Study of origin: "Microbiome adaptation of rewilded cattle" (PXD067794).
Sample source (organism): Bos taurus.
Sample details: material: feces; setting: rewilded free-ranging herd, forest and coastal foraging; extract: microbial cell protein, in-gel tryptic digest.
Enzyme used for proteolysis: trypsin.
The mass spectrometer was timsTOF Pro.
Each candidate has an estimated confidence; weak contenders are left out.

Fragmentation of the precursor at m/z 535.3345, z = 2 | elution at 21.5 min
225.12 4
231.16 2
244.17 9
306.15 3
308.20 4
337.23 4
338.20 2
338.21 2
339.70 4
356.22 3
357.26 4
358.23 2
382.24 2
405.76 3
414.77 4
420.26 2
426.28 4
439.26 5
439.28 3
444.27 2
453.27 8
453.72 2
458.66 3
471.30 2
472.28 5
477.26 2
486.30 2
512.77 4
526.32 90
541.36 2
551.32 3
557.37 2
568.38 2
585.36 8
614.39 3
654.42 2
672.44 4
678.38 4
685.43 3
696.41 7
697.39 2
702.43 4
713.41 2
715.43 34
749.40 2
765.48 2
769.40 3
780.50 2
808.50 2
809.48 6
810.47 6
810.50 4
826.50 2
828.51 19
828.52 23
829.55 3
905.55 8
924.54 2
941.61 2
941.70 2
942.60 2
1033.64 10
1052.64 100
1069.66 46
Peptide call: QLITKELPK (confidence 0.99)
Theoretical neutral mass: 1068.6543 Da
Matched intensity: 52%
Backbone bonds with an ion: 7 of 8
Protein: Protein S100-A12 (S100A12, P79105)
Location: 35-43
Precursor neutral mass: 1068.654 Da
Fragment assignments: y2 at 244.17 | y4 at 486.30 | y5 at 614.39 | y6 at 715.43 | y7 at 828.52 | y7++ at 414.77 | y8 at 941.61 | y8++ at 471.30 | b6 at 713.41 | b7 at 826.50 | y7-H2O at 810.50 | y7-H2O++ at 405.76 | b2-NH3 at 225.12 | b3-H2O at 337.23 | b3-NH3 at 338.21 | b4-NH3 at 439.26 | b7-H2O at 808.50 | b7-NH3 at 809.48 | b8-H2O at 905.55 | b8-H2O++ at 453.27 | a6 at 685.43 | prec-H2O++ at 526.32 | prec at 1069.66